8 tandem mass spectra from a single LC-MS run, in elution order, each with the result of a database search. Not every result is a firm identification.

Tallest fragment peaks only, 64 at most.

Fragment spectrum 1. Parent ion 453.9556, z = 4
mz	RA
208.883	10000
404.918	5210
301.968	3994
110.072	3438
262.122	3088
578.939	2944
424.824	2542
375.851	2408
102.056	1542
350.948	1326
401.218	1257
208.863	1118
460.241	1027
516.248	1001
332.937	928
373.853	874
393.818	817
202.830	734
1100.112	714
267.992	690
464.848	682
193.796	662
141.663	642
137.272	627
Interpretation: HRNDEEDDLENNRR picked at isotope +1
Confidence in the match: 0.60
Precursor neutral mass: 1811.793 Da (M+1 peak)
Fragment assignments: imm(E) 102.056, imm(H) 110.072, b4²⁺ 262.122, y6²⁺ 401.218, y8²⁺ 516.248

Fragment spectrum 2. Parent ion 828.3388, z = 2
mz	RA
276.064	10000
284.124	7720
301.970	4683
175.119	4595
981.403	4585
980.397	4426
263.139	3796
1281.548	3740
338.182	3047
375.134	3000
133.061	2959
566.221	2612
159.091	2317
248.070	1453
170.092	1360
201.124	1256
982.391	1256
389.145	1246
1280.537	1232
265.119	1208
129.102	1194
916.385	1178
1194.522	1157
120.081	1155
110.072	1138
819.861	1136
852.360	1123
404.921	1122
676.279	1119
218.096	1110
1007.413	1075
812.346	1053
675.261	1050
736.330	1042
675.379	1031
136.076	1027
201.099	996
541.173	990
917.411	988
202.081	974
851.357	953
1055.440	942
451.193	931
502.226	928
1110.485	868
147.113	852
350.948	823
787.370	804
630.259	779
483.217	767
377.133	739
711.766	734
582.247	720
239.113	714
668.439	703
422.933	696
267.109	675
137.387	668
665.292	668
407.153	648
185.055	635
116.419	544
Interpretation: DC(+57.02)VSNVEDAVDEM(+15.99)R picked at isotope +1
Confidence in the match: 0.99
Theoretical neutral mass: 1653.6611 Da; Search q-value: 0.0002; Precursor neutral mass: 1654.663 Da (M+1 peak)
Fragment assignments: y1 175.119, a2 248.070, b2 276.064, b3 375.134, y3 451.193, y4-CH4SO 502.226, y4 566.221, y5 665.292, y6 736.330, y7 851.357, y7 isotope 852.360, y8 980.397, y8 isotope 981.403, y11 1280.537, y11 isotope 1281.548

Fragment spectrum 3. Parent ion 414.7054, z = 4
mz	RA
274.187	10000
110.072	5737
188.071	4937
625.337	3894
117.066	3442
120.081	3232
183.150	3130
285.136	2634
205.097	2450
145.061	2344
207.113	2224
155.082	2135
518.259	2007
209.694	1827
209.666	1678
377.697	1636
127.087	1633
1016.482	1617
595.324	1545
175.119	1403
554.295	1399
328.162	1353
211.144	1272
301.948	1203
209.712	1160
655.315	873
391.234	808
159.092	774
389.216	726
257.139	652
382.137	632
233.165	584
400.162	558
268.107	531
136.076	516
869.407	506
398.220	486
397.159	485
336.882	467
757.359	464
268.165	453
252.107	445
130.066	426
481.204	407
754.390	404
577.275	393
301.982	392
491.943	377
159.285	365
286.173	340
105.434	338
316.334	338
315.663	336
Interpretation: SGPLFHFDVHEDVR picked at isotope +1
Confidence in the match: 0.99
Theoretical neutral mass: 1653.7900 Da; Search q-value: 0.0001; From protein: Protein XAP5 CIRCADIAN TIMEKEEPER (XCT, Q8H110); Precursor neutral mass: 1654.792 Da (M+1 peak)
Fragment assignments: imm(H) 110.072, a2 117.066, imm(F) 120.081, internal GP-CO 127.087, b2 145.061, internal GP 155.082, y1 175.119, internal PL-CO 183.150, internal PL 211.144, internal FH-CO 257.139, internal GPL 268.165, y2 274.187, internal FH 285.136, y5²⁺ 328.162, y6²⁺ 377.697, internal HED 382.137, y3 389.216, internal LFH 398.220, internal HFD 400.162, internal DVHE 481.204, y4 518.259, y9²⁺ 577.275, y5 655.315, y6 754.390, y7 869.407, y8 1016.482

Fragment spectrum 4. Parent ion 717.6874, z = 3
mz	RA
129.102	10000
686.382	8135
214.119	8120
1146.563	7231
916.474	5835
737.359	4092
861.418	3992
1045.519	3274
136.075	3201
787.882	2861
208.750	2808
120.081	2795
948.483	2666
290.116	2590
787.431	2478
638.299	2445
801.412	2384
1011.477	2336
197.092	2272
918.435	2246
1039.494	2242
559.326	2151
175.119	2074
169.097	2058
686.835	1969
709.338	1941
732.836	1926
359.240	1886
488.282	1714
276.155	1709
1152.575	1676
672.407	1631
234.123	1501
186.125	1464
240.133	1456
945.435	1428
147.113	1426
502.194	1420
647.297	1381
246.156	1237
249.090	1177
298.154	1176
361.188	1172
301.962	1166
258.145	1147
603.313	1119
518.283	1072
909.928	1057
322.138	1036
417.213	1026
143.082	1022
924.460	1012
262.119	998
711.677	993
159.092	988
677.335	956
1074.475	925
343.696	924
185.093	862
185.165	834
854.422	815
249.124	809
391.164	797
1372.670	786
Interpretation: KWEDSIADEKFDPETALR picked at isotope +1
Confidence in the match: 0.98
Theoretical neutral mass: 2149.0328 Da; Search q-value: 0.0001; Precursor neutral mass: 2150.040 Da (M+1 peak)
Fragment assignments: imm(F) 120.081, imm(W) 159.092, y1 175.119, b2-NH3 298.154, y6²⁺ 343.696, y3 359.240, y10²⁺ 603.313, y6 686.382, prec-NH3³⁺ 711.677, b12²⁺ 732.836, y14-NH3²⁺ 787.882, y7 801.412, y16-NH3²⁺ 909.928, y16²⁺ 918.435, b8 945.435, y8 948.483, y17²⁺ 1011.477, b9 1074.475

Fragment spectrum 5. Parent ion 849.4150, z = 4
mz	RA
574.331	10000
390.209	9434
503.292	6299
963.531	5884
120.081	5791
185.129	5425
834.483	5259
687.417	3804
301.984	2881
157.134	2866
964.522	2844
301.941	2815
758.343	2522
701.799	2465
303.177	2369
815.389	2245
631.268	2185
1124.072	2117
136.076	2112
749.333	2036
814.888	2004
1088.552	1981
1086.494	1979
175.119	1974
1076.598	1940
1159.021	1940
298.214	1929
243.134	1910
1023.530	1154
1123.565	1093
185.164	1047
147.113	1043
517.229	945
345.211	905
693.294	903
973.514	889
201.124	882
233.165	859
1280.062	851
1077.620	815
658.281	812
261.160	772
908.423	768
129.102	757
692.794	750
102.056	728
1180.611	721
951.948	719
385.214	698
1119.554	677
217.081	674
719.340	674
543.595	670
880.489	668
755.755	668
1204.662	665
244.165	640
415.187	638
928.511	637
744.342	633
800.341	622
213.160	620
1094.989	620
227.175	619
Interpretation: HGNAHNPTWAGGDSILADSGTEQLEFIALSQR picked at isotope +2
Confidence in the match: 0.99
Theoretical neutral mass: 3391.6181 Da; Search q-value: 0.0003; Precursor neutral mass: 3393.631 Da (M+2 peak)
Fragment assignments: imm(E) 102.056, imm(F) 120.081, internal LA-CO 157.134, y1 175.119, internal LA 185.129, internal SI 201.124, internal IL 227.175, internal FI-CO 233.165, internal LE 243.134, internal FI 261.160, internal ILA 298.214, y2 303.177, y3 390.209, b8²⁺ 415.187, y4 503.292, b5 517.229, b16³⁺ 543.595, y5 574.331, b6 631.268, b13²⁺ 658.281, y6 687.417, b14-H2O²⁺ 692.794, b14-NH3²⁺ 693.294, b14²⁺ 701.799, b15-H2O²⁺ 749.333, b15²⁺ 758.343, b16²⁺ 814.888, b16²⁺ isotope 815.389, y7 834.483, y8 963.531, y9 1076.598, b10 1086.494, y20-NH3²⁺ 1088.552, b22²⁺ 1094.989, b23²⁺ 1159.021, y23-H2O²⁺ 1180.611, y10 1204.662, b25²⁺ 1280.062

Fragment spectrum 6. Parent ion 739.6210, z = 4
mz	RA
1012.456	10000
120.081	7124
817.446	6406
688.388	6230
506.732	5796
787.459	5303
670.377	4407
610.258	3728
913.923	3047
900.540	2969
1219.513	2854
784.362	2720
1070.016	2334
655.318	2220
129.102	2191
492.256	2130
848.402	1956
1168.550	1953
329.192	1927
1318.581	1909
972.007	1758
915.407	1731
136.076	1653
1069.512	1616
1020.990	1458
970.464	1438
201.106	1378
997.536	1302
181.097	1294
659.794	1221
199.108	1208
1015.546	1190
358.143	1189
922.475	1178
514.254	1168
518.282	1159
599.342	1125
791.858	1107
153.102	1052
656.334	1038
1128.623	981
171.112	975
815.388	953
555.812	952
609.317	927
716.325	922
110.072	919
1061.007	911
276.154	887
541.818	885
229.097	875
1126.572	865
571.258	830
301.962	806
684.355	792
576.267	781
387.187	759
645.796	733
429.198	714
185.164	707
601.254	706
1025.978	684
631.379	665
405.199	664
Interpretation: KIEIDAFPTLMLYNHGVPMEYYGPR picked at isotope +1
Confidence in the match: 0.99
Theoretical neutral mass: 2953.4507 Da; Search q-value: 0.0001; Precursor neutral mass: 2954.455 Da (M+1 peak)
Fragment assignments: imm(H) 110.072, imm(F) 120.081, imm(Y) 136.076, internal PT-CO 171.112, internal PT-H2O 181.097, internal PT 199.108, y3 329.192, internal PME 358.143, internal EIDA 429.198, y4 492.256, y8²⁺ 506.732, b10-H2O²⁺ 555.812, y10-NH3²⁺ 576.267, b5 599.342, y5 655.318, b6 670.377, y6 784.362, y13²⁺ 791.858, b7 817.446, y14²⁺ 848.402, y15²⁺ 913.923, y7 915.407, b16²⁺ 922.475, y16²⁺ 970.464, b17²⁺ 972.007, b9-H2O 997.536, y8 1012.456, b9 1015.546, y17²⁺ 1020.990, y18-NH3²⁺ 1061.007, y18²⁺ 1069.512, y18²⁺ isotope 1070.016, b10 1128.623, y10 1168.550

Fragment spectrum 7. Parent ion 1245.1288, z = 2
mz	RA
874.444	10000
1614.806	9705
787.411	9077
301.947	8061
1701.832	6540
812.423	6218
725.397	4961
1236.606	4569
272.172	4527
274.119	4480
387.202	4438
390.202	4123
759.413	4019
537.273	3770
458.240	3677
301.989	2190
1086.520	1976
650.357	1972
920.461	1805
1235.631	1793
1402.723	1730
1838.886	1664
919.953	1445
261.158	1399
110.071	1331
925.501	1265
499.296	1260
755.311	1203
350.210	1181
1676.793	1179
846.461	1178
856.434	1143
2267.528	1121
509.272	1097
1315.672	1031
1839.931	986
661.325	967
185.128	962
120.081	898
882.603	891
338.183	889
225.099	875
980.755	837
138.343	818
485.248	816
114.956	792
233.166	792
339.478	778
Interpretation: IFEFLHSPDSGFSVISPENLPR picked at isotope +1
Confidence in the match: 0.99
Theoretical neutral mass: 2487.2434 Da; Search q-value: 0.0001; Precursor neutral mass: 2488.243 Da (M+1 peak)
Fragment assignments: imm(H) 110.071, imm(F) 120.081, internal HS 225.099, a2 233.166, b2 261.158, y2 272.172, internal LHS 338.183, b3 390.202, internal FLHS 485.248, y4 499.296, a4 509.272, b4 537.273, b5 650.357, y6 725.397, a6 759.413, b6 787.411, y7 812.423, b7-H2O 856.434, b7 874.444, y17²⁺ 919.953, y17²⁺ isotope 920.461, y8 925.501, b9 1086.520, prec-H2O²⁺ 1235.631, y13 1402.723, y15 1614.806, y16 1701.832, y17 1838.886

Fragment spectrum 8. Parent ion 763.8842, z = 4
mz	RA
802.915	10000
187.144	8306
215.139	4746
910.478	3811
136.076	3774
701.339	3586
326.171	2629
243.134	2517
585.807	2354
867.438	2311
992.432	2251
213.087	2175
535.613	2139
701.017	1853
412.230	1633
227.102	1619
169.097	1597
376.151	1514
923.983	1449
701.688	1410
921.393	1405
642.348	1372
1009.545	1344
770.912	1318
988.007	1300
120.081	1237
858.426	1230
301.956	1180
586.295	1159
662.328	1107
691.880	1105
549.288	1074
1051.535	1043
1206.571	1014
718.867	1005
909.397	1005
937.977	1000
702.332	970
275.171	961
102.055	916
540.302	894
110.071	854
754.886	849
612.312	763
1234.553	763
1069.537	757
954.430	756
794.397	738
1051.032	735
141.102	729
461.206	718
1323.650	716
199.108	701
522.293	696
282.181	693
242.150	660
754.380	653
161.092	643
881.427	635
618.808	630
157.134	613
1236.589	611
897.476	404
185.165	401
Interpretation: TLPDLPYDYGALEPAISGEIM(+15.99)QIHHQK
Confidence in the match: 0.99
Theoretical neutral mass: 3051.5012 Da; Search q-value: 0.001; Precursor neutral mass: 3051.508 Da; Specificity: one end was not made by the enzyme
Fragment assignments: imm(E) 102.055, imm(H) 110.071, imm(Y) 136.076, internal PA-CO 141.102, internal PA 169.097, a2 187.144, internal EP-CO 199.108, internal PD 213.087, b2 215.139, internal EP 227.102, internal QI 242.150, internal LE 243.134, y2 275.171, internal PAI 282.181, internal LPD 326.171, internal PYD 376.151, y3 412.230, b5-H2O 522.293, y14³⁺ 535.613, b5 540.302, y4 549.288, y10²⁺ 618.808, y11²⁺ 662.328, y12²⁺ 718.867, y13²⁺ 754.380, y13²⁺ isotope 754.886, y14-CH4SO²⁺ 770.912, y14-NH3²⁺ 794.397, y14²⁺ 802.915, y15-H2O²⁺ 858.426, y15²⁺ 867.438, y16²⁺ 923.983, y18²⁺ 988.007, y19²⁺ 1069.537, b11 1206.571, y11 1323.650

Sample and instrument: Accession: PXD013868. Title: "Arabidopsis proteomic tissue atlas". The sample is from Arabidopsis thaliana. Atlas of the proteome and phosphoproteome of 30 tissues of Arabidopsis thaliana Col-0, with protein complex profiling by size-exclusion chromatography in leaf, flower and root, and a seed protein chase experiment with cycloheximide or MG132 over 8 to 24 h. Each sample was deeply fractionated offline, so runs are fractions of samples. The sample: strain: Columbia-0; genotype: wild type. The proteins had been digested by trypsin. Mass spectrometer Q Exactive HF, fragmentation HCD.